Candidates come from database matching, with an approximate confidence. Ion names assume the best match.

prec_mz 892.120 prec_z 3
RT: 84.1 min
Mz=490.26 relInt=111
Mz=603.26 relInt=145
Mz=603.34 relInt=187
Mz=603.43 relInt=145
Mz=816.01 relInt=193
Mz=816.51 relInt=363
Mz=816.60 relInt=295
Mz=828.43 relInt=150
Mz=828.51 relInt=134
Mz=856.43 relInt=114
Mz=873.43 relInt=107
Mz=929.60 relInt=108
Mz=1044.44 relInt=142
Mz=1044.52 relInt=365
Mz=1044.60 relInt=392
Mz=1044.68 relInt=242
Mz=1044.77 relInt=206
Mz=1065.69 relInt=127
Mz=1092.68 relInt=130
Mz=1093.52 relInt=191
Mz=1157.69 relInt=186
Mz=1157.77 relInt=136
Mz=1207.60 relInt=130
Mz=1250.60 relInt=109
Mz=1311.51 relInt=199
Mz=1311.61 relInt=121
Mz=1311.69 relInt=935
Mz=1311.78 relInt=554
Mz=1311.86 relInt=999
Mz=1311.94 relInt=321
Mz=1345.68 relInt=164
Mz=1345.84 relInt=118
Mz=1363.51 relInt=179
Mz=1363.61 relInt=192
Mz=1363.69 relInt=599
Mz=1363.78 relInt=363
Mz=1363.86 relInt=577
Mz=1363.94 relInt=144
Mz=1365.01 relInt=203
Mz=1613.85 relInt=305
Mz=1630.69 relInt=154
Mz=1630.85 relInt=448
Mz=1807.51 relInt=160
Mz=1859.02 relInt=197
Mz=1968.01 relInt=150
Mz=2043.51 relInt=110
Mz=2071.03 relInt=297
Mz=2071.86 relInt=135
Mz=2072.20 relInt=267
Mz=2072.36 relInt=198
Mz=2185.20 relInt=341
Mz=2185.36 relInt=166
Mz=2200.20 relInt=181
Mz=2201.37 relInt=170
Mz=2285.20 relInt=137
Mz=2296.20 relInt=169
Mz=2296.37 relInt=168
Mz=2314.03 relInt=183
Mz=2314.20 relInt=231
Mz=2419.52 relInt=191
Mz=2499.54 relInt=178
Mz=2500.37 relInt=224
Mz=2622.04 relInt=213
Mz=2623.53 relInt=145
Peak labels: 490.26 y4, 603.34 y5, 816.01 b15++, 816.51 y7, 873.43 b16++, 929.60 y8, 1044.60 y9, 1093.52 b20++ or a10, 1157.69 b21++, 1207.60 a11, 1250.60 b23++ or y23-H2O++, 1311.86 y12, 1345.68 b12-H2O, 1363.69 b12, 1630.85 b15, 1859.02 b17, 2072.36 b19, 2185.20 b20, 2296.20 b21-H2O, 2314.20 b21
Leading candidate: RTQIFSTATDNQPAVDINVLQ(+0.98)GER (90%)
Monoisotopic mass: 2673.3358 Da | Protein: Chaperone protein DnaK (dnaK, Q6MT06) | Neutral mass: 2673.338 Da

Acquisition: Species in the dataset: Mycoplasmoides genitalium G37 and Mycoplasma mycoides subsp. capri str. GM12. Experimental condition: strain: JCVI-Syn3A; material: membrane-enriched cell fraction; genotype: synthetic minimal genome; medium: SP4 medium with 3 mg/mL maltose; time: stationary phase; extract: trypsin/Lys-C digest, C18 cleanup. Enzymatic digestion was performed using trypsin. The measurements were made on LTQ Orbitrap Velos Pro. MS2 resolution: low (0.5 m/z tolerance).